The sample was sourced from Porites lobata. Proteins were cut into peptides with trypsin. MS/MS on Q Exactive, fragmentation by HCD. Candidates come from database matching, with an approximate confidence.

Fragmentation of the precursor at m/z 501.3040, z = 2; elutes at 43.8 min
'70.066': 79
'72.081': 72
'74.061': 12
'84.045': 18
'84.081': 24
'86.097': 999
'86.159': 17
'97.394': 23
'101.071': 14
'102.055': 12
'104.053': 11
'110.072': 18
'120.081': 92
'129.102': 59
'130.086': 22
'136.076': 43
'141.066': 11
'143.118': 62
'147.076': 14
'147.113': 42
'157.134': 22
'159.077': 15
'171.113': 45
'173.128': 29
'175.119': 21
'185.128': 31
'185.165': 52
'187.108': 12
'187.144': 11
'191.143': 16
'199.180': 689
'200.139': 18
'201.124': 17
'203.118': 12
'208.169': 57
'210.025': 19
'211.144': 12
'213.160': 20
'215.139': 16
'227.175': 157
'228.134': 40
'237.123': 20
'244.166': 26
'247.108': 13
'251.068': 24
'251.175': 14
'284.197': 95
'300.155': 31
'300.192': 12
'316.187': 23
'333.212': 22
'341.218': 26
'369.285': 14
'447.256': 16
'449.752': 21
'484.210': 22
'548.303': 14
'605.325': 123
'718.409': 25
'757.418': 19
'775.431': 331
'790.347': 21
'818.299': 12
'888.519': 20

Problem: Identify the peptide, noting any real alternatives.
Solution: LIGIGTNSVK - 99%

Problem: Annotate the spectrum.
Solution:
72.08 imm(V)
74.06 imm(T)
84.08 imm(K-NH3)
86.10 imm(L/I)
129.10 y1-H2O
130.09 y1-NH3
141.07 int GT-H2O
143.12 int IG-CO
147.11 y1
159.08 int GT
171.11 int IG
187.11 int SV
199.18 a2
227.18 b2
228.13 int GIG
284.20 b3
316.19 y3-NH3
333.21 y3
341.22 int IGIG
447.26 y4
548.30 y5
605.33 y6
718.41 y7
757.42 y8-H2O
775.43 y8
888.52 y9